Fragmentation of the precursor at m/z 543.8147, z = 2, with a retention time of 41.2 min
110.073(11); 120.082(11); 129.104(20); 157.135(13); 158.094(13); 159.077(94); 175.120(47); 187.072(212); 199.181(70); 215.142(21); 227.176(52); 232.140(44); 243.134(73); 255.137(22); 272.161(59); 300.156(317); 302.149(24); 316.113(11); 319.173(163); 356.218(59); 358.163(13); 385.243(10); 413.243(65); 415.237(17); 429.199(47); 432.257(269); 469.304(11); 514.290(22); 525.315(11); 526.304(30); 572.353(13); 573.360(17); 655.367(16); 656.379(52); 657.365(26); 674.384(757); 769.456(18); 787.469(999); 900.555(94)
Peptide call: DAILEILSGR
Estimated confidence: 99%
Modifications: none | Calculated mass: 1085.6081 Da | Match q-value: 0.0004 | Organism: Methanococcus maripaludis
Ions assigned:
158.094 y1-NH3
159.077 a2
175.120 y1
187.072 b2
199.181 internal-IL-CO
227.176 internal-IL
232.140 y2
243.134 internal-LE
272.161 a3
300.156 b3
302.149 y3-NH3
319.173 y3
356.218 internal-ILE
385.243 a4
413.243 b4
432.257 y4
469.304 internal-ILEI
655.367 b6
656.379 y6-H2O
674.384 y6
769.456 y7-H2O
787.469 y7
900.555 y8

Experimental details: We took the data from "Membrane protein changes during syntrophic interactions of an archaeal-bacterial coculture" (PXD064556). Organisms in this study: Nitratidesulfovibrio vulgaris str. Hildenborough and Methanococcus maripaludis S2. The sample: treatment: monoculture; material: whole cells; medium: CCMA medium, anaerobic, 37 °C; time: stationary phase. Digest: trypsin. The instrument was Orbitrap Exploris 480, and the fragmentation method was HCD.